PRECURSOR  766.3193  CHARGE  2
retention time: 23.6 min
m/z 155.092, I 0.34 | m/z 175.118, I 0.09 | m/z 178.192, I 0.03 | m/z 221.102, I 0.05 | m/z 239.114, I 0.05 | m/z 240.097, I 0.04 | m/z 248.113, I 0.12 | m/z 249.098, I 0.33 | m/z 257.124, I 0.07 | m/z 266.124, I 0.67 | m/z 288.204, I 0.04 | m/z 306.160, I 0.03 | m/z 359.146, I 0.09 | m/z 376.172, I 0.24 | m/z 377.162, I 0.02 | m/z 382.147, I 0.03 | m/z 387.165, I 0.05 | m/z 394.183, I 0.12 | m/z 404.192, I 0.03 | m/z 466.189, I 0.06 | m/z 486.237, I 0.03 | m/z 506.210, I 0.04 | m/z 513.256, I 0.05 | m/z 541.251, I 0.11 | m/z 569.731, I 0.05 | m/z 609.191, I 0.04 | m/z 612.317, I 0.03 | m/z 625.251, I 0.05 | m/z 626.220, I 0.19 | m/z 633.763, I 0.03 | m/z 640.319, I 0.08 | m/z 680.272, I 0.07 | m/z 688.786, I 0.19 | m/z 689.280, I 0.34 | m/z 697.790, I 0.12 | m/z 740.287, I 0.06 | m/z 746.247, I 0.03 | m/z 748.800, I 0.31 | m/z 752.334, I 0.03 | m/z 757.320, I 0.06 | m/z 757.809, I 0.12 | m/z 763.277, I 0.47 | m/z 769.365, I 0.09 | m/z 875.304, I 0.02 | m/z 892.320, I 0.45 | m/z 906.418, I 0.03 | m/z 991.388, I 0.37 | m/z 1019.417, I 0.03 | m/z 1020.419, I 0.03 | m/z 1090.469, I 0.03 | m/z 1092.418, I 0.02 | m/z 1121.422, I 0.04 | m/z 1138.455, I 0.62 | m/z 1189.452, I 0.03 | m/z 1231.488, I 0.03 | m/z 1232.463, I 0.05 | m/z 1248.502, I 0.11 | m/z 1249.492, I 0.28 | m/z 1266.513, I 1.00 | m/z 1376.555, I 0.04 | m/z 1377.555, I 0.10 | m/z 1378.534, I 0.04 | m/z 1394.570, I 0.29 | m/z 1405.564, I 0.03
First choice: HQQFVEHC(cam)C(cam)MR
Confidence: high
Runners-up: none
Mods: carbamidomethylation on C8 and carbamidomethylation on C9; Formula: C62H94N22O18S3; Mass error: -2.5 ppm; Bond coverage: 10 of 10; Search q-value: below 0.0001; Species: Homo sapiens; Measured neutral mass: 1530.624 Da; Order not fixed by the main ion series: none
Identified fragments:
175.118	y1
248.113	b2-H2O
249.098	b2-NH3
257.124	int. QQ
266.124	b2
306.160	y2
376.172	b3-H2O
382.147	y5++
394.183	b3
404.192	int. QQF
466.189	y3
513.256	a4
541.251	b4
569.731	y8++
609.191	y4-NH3
625.251	y9-NH3++
626.220	y4
633.763	y9++
640.319	b5
688.786	y10-H2O++
689.280	y10-NH3++
697.790	y10++
746.247	y5-NH3
752.334	b6-NH3
757.320	precursor-H2O++
757.809	precursor-NH3++
763.277	y5
769.365	b6
892.320	y6
906.418	b7
991.388	y7
1121.422	y8-NH3
1138.455	y8
1248.502	y9-H2O
1249.492	y9-NH3
1266.513	y9
1376.555	y10-H2O
1377.555	y10-NH3
1394.570	y10

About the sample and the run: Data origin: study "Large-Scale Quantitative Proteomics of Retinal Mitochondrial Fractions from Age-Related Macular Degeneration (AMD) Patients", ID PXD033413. The origin of the sample is Homo sapiens. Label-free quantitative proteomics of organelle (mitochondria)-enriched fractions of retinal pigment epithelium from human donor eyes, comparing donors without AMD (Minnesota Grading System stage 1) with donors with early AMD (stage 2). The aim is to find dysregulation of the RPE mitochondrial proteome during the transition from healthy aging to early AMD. Recorded for this sample: material: retinal pigment epithelium, organelle-enriched fraction; clinical group: early AMD (Minnesota Grading System stage 2). Digestion was done with trypsin. Measured on Orbitrap Fusion Lumos.